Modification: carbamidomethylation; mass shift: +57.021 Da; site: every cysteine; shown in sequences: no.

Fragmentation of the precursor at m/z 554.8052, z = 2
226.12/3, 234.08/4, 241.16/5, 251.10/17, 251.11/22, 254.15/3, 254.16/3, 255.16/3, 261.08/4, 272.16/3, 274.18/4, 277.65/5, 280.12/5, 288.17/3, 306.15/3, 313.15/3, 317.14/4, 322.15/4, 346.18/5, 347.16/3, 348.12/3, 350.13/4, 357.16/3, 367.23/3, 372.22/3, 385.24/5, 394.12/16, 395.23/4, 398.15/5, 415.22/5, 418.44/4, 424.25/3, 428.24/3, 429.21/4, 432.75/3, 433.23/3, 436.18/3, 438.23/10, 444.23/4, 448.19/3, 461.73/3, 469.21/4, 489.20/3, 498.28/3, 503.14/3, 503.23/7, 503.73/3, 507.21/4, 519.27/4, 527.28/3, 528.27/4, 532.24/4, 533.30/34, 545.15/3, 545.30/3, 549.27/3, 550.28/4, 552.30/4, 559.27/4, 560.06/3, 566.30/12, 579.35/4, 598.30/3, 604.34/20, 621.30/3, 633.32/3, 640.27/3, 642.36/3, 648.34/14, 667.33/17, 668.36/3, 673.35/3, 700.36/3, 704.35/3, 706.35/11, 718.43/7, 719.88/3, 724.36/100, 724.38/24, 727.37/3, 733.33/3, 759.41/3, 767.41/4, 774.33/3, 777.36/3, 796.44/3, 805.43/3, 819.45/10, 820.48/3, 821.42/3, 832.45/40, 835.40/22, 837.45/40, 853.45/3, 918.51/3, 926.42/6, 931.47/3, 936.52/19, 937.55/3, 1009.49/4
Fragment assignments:
254.15: b3-H2O
272.16: b3
367.23: b4-H2O
385.24: b4
438.23: y4
549.27: y5-NH3
566.30: y5
667.33: y6
706.35: y7-H2O
724.36: y7
819.45: y8-H2O
837.45: y8
918.51: y9-H2O
936.52: y9
Potential peptides:
  ATVLGTQSFGK	99%
Chemical formula: C49H81N13O16; Share of listed intensity explained: 33%; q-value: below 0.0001; Protein: Carboxyl-terminal protease (BruAb1_1816, Q57B53); Position in protein: 315-325; Protein's organism: Brucella abortus; Precursor neutral mass: 1107.596 Da

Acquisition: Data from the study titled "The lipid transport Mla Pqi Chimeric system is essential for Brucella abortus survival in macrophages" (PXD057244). Organism of origin: Brucella abortus. The sample: material: cell lysate; extract: Strep-tag affinity pull-down of MpcA (MagStrep XT beads). Proteolytic enzyme: trypsin. The peptides were measured on timsTOF Pro.